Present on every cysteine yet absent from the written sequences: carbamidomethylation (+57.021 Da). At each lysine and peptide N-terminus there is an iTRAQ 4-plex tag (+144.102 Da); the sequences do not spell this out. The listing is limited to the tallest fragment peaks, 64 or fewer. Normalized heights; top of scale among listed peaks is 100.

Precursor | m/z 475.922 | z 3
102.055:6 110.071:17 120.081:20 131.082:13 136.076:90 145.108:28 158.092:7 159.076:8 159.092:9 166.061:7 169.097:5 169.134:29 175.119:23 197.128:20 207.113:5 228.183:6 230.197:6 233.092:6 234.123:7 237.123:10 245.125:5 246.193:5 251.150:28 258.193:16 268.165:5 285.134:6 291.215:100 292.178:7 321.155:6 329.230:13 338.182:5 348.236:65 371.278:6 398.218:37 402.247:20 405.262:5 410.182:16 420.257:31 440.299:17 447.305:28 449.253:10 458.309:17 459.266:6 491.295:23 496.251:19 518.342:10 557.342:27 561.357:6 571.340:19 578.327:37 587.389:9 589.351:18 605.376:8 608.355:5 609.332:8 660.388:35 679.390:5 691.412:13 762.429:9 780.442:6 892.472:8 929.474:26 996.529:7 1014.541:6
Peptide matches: {"LALDMEISAYR": "99%"}
Chemical formula: C60[13C]3H104N15[15N]O19S | Intensity explained: 24% | Cleavages seen: 7 of 10 | Neutral mass: 1424.744 Da | Residues the ladder does not order: L3-D4, M5-E6, S8-A9
Marked peaks: y(1) at 175.119, y(2) at 338.182, y(4) at 496.251, y(5) at 609.332, b(1) at 258.193, b(2) at 329.230, b(4) at 557.342, y(1)-NH3 at 158.092, y(2)-NH3 at 321.155, a(1) at 230.197, E immonium at 102.055, Y immonium at 136.076, tag ion at 145.108

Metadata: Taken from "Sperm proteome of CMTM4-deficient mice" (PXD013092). The sample under study is from Mus musculus. Recorded for this sample: material: sperm; itraq mix: Cmtm4 knockout and wild type. Digestion protease: trypsin. MS used: Q Exactive.